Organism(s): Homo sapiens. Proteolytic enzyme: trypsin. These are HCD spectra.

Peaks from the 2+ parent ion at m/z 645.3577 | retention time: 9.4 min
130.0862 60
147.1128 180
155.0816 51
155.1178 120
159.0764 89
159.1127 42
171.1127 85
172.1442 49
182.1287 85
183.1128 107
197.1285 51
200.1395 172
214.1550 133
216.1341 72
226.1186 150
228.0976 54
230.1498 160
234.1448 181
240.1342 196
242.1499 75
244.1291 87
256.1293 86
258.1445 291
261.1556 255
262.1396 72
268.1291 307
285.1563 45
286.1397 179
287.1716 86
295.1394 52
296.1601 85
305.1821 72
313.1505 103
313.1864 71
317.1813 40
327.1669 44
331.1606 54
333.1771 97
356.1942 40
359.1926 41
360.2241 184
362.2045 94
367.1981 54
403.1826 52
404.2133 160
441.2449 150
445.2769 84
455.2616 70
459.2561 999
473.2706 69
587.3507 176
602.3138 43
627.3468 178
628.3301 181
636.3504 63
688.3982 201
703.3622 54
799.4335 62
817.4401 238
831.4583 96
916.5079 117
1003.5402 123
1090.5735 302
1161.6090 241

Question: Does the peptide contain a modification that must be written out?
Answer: The answer is no.

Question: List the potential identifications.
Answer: KASSVETKPGASK
Match confidence: high
Alternatives: nothing close

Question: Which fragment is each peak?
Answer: y_1-17 (130.09), y_1 (147.11), int PG (155.08), int AS (159.08), a_2 (172.14), b_2-18 (182.13), b_2-17 (183.11), b_2 (200.14), y_2-18 (216.13), int PGA (226.12), int TK (230.15), y_2 (234.14), b_3 (287.17), y_3 (305.18), int PGAS (313.15), b_4-18 (356.19), int ETK (359.19), y_4 (362.20), int SSVE (403.18), y_5-18 (441.24), a_5 (445.28), b_5-18 (455.26), y_5 (459.26), b_5 (473.27), y_6 (587.35), b_6 (602.31), parent-18^2+ (636.35), y_7 (688.40), b_7 (703.36), y_8-18 (799.43), y_8 (817.44), b_8 (831.46), y_9 (916.51), y_10 (1003.54), y_11 (1090.57), y_12 (1161.61)

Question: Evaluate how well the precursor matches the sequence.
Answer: Expected m/z 645.3566; deviation +1.7 ppm.

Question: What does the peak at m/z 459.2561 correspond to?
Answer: At m/z 459.2561: y_5, corresponding to the last 5 residues (PGASK), charge 1+.